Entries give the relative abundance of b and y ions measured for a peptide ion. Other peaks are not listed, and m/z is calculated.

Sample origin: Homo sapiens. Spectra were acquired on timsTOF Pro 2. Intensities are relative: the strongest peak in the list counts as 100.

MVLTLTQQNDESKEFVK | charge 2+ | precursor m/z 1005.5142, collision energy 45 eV
1095.532, 100 (y9) | 737.419, 87 (y6) | 659.380, 79 (b6) | 393.250, 54 (y3) | 1223.590, 52 (y10) | 558.332, 31 (b5)
231.116, 5 (b2)

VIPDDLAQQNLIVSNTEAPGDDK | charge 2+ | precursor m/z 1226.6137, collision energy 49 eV
602.278, 100 (y6) | 731.321, 87 (y7) | 1033.443, 69 (y10) | 531.241, 67 (y5) | 832.368, 66 (y8) | 946.411, 64 (y9)
1320.716, 32 (b12) | 1472.723, 27 (y14)

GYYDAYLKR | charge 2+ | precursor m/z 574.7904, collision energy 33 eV
765.425, 100 (y6) | 416.298, 96 (y3) | 579.361, 94 (y4) | 928.489, 88 (y7) | 570.219, 70 (b5) | 650.398, 50 (y5)

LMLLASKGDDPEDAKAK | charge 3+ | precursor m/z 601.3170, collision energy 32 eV
245.132, 100 (b2) | 722.868, 74 (y14^2) | 666.326, 70 (y13^2) | 779.410, 68 (y15^2) | 758.404, 67 (y7) | 661.352, 58 (y6)
587.291, 55 (y11^2) | 542.337, 49 (b5) | 1331.644, 46 (y13) | 1044.539, 28 (b10)

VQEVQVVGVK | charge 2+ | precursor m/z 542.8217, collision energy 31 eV
985.568, 100 (y9) | 857.509, 93 (y8) | 683.372, 65 (b6) | 402.271, 60 (y4) | 456.245, 54 (b4) | 501.340, 52 (y5)
629.398, 48 (y6) | 228.134, 42 (b2) | 728.466, 36 (y7) | 303.203, 20 (y3)

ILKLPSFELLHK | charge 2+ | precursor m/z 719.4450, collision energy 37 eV
970.536, 100 (y8) | 639.382, 93 (y5) | 468.354, 63 (b4) | 355.270, 56 (b3) | 1083.620, 52 (y9) | 1154.718, 39 (b10)
510.340, 5 (y4)

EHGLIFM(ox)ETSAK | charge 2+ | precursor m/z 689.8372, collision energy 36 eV
550.298, 100 (b5) | 829.376, 94 (y7) | 682.308, 90 (y6) | 305.182, 85 (y3) | 535.272, 82 (y5) | 844.402, 80 (b7)
697.367, 71 (b6) | 1232.562, 71 (b11) | 1161.525, 63 (b10) | 437.214, 54 (b4) | 1112.566, 48 (y10) | 942.460, 47 (y8)
1055.544, 31 (y9)

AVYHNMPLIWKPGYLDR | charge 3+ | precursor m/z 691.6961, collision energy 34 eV
720.367, 100 (y6) | 679.385, 39 (y11^2) | 1357.763, 34 (y11) | 407.189, 30 (b7^2) | 801.927, 28 (y13^2) | 725.887, 27 (b12^2)
951.988, 25 (y15^2) | 424.735, 24 (y7^2) | 1039.539, 23 (b9) | 517.775, 22 (y8^2) | 716.318, 21 (b6) | 566.293, 21 (y4)
613.313, 20 (b10^2) | 892.471, 18 (b15^2) | 1034.542, 17 (y8) | 585.278, 16 (b5) | 870.456, 16 (y14^2) | 1225.619, 15 (b10)
848.462, 14 (y7) | 926.455, 12 (b8) | 813.371, 11 (b7) | 471.235, 10 (b4) | 623.315, 7 (y5)

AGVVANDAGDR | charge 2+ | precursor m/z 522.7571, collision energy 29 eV
973.470, 100 (y10) | 647.274, 87 (y6) | 718.311, 81 (y7) | 817.380, 61 (y8) | 327.203, 61 (b4) | 418.204, 57 (y4)
228.134, 38 (b3) | 533.231, 4 (y5)

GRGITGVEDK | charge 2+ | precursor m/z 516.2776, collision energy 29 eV
885.442, 100 (b9) | 648.320, 69 (y6) | 641.373, 62 (b7) | 485.283, 48 (b5) | 770.416, 46 (b8) | 391.182, 39 (y3)
542.305, 30 (b6) | 384.235, 29 (b4)

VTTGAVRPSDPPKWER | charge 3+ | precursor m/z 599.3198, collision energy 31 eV
798.418, 100 (y14^2) | 406.724, 85 (y6^2) | 848.942, 82 (y15^2) | 618.336, 58 (y4) | 747.894, 57 (y13^2) | 358.198, 51 (y5^2)
812.441, 41 (y6) | 715.389, 34 (y5) | 984.511, 32 (b10) | 343.203, 4 (b7^2)

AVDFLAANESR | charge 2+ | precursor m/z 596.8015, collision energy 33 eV
576.274, 100 (y5) | 647.311, 88 (y6) | 907.463, 80 (y8) | 1022.490, 80 (y9) | 760.395, 72 (y7) | 433.208, 59 (b4)